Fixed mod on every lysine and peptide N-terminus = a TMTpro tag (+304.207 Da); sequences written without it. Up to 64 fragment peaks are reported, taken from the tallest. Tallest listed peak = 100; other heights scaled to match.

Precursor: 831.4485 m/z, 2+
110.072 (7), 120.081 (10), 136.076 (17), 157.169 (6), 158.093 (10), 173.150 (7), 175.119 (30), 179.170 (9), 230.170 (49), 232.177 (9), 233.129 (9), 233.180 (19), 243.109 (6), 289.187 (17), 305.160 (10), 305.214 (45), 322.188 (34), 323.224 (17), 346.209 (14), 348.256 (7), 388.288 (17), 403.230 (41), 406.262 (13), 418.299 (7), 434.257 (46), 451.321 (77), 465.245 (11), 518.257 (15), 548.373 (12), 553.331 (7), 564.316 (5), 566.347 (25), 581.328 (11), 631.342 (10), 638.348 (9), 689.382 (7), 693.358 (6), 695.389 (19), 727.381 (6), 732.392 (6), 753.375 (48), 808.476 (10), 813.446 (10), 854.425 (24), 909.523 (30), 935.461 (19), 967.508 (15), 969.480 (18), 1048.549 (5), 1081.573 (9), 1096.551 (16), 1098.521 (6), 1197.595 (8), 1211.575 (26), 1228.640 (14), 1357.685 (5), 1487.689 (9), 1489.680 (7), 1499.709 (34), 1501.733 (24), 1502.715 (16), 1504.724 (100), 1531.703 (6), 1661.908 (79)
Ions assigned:
ion	m/z
y1 +K	451.321
y2 +D	566.347
y3 +E	695.389
y4 +L	808.476
y5 +T	909.523
y7 +GN(deam)	1081.573
y8 +F	1228.640
b1 +E	434.257
b2 +F	581.328
b3 +G	638.348
b4 +N(deam)	753.375
b5 +T	854.425
b6 +L	967.508
b7 +E	1096.551
b8 +D	1211.575
a1	406.262
a2	553.331
immonium F	120.081
whole tag	305.214
Best match: EFGN(deam)TLEDK (almost certain)
Modifications: deamidation on N4
Formula: C61[13C]14H118N12[15N]4O25
Monoisotopic mass: 1660.8805 Da
Intensity explained: 37%
Bonds covered: 8 of 8

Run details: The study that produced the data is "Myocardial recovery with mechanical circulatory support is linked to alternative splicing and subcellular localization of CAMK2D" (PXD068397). The sample analysed here came from Homo sapiens. The study seeks molecular signatures of myocardial recovery (reverse remodeling) after left ventricular assist device support in heart failure. Paired pre- and post-LVAD myocardial samples from responders and non-responders, plus non-failing control hearts, were profiled by RNA-seq and TMT proteomics and phosphoproteomics, with follow-up in rodent cardiomyocytes and engineered heart tissues. The proteins had been digested by trypsin. The measurements were made on Q Exactive HF-X. Charge deconvolution was applied to those fragments whose charge was readable.